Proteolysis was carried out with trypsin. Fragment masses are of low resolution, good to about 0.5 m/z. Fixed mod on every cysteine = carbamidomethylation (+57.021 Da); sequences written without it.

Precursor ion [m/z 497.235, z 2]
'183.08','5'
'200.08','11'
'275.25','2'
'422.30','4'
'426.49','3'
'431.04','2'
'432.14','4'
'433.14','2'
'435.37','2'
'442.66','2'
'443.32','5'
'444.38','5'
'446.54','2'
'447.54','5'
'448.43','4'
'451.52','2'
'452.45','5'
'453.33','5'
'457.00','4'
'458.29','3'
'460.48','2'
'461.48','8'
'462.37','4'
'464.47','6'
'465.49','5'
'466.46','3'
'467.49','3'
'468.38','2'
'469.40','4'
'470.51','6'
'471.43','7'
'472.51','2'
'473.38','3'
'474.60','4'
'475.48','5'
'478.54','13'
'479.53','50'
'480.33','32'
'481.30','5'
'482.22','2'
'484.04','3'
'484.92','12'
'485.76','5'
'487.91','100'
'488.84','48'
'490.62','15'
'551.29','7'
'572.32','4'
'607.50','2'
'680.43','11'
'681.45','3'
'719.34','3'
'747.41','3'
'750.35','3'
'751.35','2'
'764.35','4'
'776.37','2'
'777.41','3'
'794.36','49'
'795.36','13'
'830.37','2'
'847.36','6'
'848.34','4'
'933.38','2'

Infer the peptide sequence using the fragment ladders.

The neutral mass calculated from the precursor m/z 497.235 and charge 2+ is 992.455 Da.

y ions: C-terminus first, starting mass water plus a proton (19.018):
y2 275.25: +256.23 = maybe K/Q + K/Q
y3 422.30: +147.05 = F
y4 551.29: +128.99 = E
y5 680.43: +129.14 = E
y6 794.36: +113.93 = N
Last y ion to whole peptide (MH+): 199.10 = tentatively A + K/Q, order unknown

From a start of one proton (1.007), the b ions read from the N-terminal end:
b2 200.08: +199.07 = tentatively A + K/Q, order unknown
b4 443.32: +243.24 = tentatively D + K/Q, or E + N, or G + W, or R + S, order unknown
b5 572.32: +129.00 = E
b6 719.34: +147.02 = F
b7 847.36: +128.02 = K/Q
(MH+ - H2O) less the final b ion: 128.09 = K/Q

What the steps support is <199.07>NEEF(K/Q)(K/Q); they leave the rest open.

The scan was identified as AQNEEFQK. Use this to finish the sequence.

199.07 = AQ (calculated 199.096)
Whole peptide: calculated 992.456 Da, measured 992.455.

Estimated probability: 0.99
Annotation: 275.25 = y2 | 422.30 = y3 | 551.29 = y4 | 680.43 = y5 | 794.36 = y6 | 200.08 = b2 | 443.32 = b4 | 572.32 = b5 | 719.34 = b6 | 847.36 = b7 | 776.37 = y6-H2O | 183.08 = b2-NH3 | 830.37 = b7-NH3 | 487.91 = parent-H2O++ | 681.45 = y5 M+1 | 795.36 = y6 M+1 | 848.34 = b7 M+1